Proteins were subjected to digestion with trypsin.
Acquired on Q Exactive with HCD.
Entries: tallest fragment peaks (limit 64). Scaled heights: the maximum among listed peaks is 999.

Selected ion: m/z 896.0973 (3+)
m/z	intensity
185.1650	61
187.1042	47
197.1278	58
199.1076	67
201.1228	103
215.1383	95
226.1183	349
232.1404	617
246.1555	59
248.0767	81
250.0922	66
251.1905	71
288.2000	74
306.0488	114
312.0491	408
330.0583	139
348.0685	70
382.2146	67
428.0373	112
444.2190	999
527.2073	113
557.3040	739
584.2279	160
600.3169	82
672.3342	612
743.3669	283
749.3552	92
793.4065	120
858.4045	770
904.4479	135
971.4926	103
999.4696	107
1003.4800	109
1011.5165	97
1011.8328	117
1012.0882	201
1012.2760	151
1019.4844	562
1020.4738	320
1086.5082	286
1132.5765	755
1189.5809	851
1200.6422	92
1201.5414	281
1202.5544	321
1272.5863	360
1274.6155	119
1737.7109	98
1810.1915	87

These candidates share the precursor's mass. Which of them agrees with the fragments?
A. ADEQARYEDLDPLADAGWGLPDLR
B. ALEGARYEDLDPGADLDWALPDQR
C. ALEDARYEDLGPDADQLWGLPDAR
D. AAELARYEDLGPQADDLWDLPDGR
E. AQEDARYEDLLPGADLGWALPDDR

Choice D, AAELARYEDLGPQADDLWDLPDGR.

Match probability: 0.99
Peak labels:
  232.1404 y2
  444.2190 y4
  557.3040 y5
  672.3342 y6
  858.4045 y7
  971.4926 y8
  1086.5082 y9
  1201.5414 y10
  1272.5863 y11
  749.3552 y13++
  904.4479 b8
  1019.4844 b9
  1132.5765 b10
  1189.5809 b11
  743.3669 b14++
  999.4696 b18-NH3++
  226.1183 int. PQ
  527.2073 int. PQADD
  1202.5544 y10 isotope